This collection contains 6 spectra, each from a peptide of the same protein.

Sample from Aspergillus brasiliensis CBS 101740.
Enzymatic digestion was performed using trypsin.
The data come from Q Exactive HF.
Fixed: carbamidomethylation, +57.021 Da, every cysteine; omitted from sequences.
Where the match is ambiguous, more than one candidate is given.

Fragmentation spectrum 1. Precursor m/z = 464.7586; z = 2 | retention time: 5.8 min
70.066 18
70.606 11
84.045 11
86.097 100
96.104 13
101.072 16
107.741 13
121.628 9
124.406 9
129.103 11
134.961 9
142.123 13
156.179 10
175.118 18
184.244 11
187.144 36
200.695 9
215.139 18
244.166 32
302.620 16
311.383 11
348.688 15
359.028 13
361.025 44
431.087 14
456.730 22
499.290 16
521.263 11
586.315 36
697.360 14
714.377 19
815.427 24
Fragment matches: 244.17 = y2, 499.29 = y5, 586.32 = y6, 714.38 = y7, 815.43 = y8, 215.14 = b2, 129.10 = y1-H2O, 348.69 = y7-H2O++, 187.14 = a2, 70.07 = imm(P), 84.05 = imm(Q-NH3), 86.10 = imm(L/I), 101.07 = imm(Q)
Possible peptides: {"ITQSGPTPK": "99%"}

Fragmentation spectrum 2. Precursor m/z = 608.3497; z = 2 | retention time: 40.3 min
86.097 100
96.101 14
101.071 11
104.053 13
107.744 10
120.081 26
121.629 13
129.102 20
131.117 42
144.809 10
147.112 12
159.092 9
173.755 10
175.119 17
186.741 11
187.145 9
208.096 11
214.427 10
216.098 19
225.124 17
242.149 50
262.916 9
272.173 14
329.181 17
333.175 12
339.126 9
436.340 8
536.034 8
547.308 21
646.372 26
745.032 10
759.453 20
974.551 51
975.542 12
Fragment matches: 147.11 = y1, 333.18 = y3, 547.31 = y5, 646.37 = y6, 759.45 = y7, 974.55 = y9, 242.15 = b2, 329.18 = b3, 129.10 = y1-H2O, 225.12 = b2-NH3, 216.10 = internal QS, 86.10 = imm(L/I), 101.07 = imm(Q)
Possible peptides: {"LQSQIVTLADK": "99%"}

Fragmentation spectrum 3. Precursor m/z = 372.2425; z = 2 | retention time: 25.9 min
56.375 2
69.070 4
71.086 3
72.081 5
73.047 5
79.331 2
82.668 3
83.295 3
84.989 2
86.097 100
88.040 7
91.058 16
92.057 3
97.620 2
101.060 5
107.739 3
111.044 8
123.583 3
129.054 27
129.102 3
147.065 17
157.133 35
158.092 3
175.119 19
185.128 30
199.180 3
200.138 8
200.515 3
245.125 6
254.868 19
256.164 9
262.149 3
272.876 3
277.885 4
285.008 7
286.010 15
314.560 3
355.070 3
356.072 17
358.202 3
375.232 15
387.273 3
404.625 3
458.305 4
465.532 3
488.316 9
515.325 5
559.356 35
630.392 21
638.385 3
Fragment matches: 175.12 = y1, 262.15 = y2, 375.23 = y3, 488.32 = y4, 559.36 = y5, 630.39 = y6, 185.13 = b2, 256.16 = b3, 158.09 = y1-NH3, 245.13 = y2-NH3, 358.20 = y3-NH3, 157.13 = a2, 86.10 = imm(L/I)
Possible peptides: {"IAAIISR": "99%"}

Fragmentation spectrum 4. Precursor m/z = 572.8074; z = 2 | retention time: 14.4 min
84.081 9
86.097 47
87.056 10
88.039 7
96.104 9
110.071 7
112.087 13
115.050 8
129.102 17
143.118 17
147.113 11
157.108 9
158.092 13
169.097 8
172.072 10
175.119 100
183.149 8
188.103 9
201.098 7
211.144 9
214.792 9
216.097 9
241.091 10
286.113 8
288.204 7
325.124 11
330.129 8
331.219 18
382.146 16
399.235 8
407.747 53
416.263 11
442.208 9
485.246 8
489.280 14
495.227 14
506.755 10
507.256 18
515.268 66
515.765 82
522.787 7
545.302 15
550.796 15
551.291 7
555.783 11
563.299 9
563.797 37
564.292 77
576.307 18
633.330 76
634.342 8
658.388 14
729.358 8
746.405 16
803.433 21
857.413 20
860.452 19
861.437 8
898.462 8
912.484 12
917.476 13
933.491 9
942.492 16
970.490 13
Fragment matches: 175.12 = y1, 288.20 = y2, 416.26 = y3, 545.30 = y4, 658.39 = y5, 407.75 = y6++, 216.10 = b2, 729.36 = b6, 857.41 = b7, 970.49 = b8, 157.11 = y1-H2O, 158.09 = y1-NH3, 399.24 = y3-NH3, 912.48 = y7-NH3, 87.06 = a1, 188.10 = a2, 563.80 = p-H2O++, 564.29 = p-NH3++, 86.10 = imm(L/I), 88.04 = imm(D), 112.09 = imm(R-NH3)
Possible peptides: {"NTDRLEQIR": "99%"}

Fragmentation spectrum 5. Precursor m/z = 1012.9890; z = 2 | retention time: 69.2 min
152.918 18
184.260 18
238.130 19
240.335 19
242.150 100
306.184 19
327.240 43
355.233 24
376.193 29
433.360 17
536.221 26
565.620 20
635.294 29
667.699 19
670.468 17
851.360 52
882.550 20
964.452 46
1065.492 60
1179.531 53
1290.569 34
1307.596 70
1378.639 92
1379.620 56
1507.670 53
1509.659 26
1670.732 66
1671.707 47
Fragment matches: 376.19 = y4, 536.22 = y5, 635.29 = y6, 851.36 = y8, 964.45 = y9, 1065.49 = y10, 1179.53 = y11, 1307.60 = y12, 1378.64 = y13, 1507.67 = y14, 1670.73 = y15, 242.15 = b3, 355.23 = b4, 1290.57 = y12-NH3, 327.24 = a4
Possible peptides: {"AGLIYEAQNTLSEVCGSGR": "99%"}

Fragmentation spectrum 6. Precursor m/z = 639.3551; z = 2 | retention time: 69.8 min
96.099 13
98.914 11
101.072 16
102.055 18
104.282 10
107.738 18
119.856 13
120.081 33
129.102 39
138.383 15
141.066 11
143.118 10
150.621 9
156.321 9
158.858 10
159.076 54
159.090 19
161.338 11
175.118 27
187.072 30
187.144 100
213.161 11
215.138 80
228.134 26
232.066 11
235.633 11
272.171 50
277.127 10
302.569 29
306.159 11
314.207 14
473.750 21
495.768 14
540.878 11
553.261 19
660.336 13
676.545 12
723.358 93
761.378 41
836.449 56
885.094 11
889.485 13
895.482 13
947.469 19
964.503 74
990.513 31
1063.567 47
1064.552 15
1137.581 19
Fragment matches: 175.12 = y1, 553.26 = y4, 723.36 = y6, 836.45 = y7, 964.50 = y8, 1063.57 = y9, 215.14 = b2, 314.21 = b3, 947.47 = y8-NH3, 187.14 = a2, 213.16 = internal LV, 228.13 = internal VQ, 101.07 = imm(Q), 120.08 = imm(F)
Possible peptides: {"TLVQIGLCAFR": "99%"}

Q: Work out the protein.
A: Eukaryotic translation initiation factor 3 subunit C (NIP1, A0A1L9UYV2).

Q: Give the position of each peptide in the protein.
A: ITQSGPTPK (124-132), NTDRLEQIR (264-272), TLVQIGLCAFR (541-551), AGLIYEAQNTLSEVCGSGR (552-570), IAAIISR (745-751), LQSQIVTLADK (780-790).

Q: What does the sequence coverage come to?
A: The peptides cover 66 of the 864 residues, i.e. 8%.